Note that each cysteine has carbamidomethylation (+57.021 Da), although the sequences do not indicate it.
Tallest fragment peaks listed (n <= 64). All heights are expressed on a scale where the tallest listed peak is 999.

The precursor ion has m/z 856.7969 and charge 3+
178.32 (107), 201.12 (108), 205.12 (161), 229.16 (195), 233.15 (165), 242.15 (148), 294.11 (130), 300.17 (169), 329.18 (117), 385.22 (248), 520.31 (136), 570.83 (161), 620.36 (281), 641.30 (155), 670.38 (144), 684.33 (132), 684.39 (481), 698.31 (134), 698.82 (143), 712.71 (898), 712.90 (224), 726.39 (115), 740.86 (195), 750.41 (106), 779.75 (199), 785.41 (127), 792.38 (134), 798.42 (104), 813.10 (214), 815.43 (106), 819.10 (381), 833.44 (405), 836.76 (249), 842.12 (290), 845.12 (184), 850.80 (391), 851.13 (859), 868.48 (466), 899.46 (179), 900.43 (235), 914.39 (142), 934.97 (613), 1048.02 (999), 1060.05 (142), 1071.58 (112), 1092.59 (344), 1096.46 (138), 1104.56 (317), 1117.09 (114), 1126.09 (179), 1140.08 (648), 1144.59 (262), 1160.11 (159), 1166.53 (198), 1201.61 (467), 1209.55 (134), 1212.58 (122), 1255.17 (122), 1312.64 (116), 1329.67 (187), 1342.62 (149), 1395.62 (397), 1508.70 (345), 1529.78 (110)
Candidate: RLDRNTGLITVQGPVDREDLSTL
Certainty: 90%
Calculated mass: 2567.3667 Da; Precursor mass error: +0.8 ppm; Explained intensity: 37%; Backbone bonds with an ion: 8 of 22; Source protein: Protocadherin-1 (PCDH1, Q08174); Protein positions: 331-353; Species: Homo sapiens; Observed mass: 2567.369 Da
Ions assigned: 233.15 -> y2; 329.18 -> internal-TVQ; 385.22 -> b3; 520.31 -> b9++; 570.83 -> b10++; 620.36 -> b11++; 684.39 -> b12++; 712.90 -> b13++; 815.43 -> y7-H2O; 833.44 -> y7; 850.80 -> precursor-H2O+++; 851.13 -> precursor-NH3+++; 868.48 -> b16++; 1060.05 -> b19-NH3++; 1092.59 -> y20++; 1144.59 -> y10; 1160.11 -> b21-NH3++; 1201.61 -> y11; 1312.64 -> y12-NH3; 1329.67 -> y12; 1529.78 -> y14

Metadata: Species: Homo sapiens. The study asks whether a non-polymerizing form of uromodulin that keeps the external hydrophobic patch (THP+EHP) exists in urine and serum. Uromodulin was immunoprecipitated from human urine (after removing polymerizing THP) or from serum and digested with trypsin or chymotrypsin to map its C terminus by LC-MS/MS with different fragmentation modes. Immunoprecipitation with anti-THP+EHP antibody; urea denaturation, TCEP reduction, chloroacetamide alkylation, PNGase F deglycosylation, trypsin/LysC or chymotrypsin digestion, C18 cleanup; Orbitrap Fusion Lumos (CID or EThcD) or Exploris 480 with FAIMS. Protease for the digest: chymotrypsin. The peptide ions were fragmented by HCD.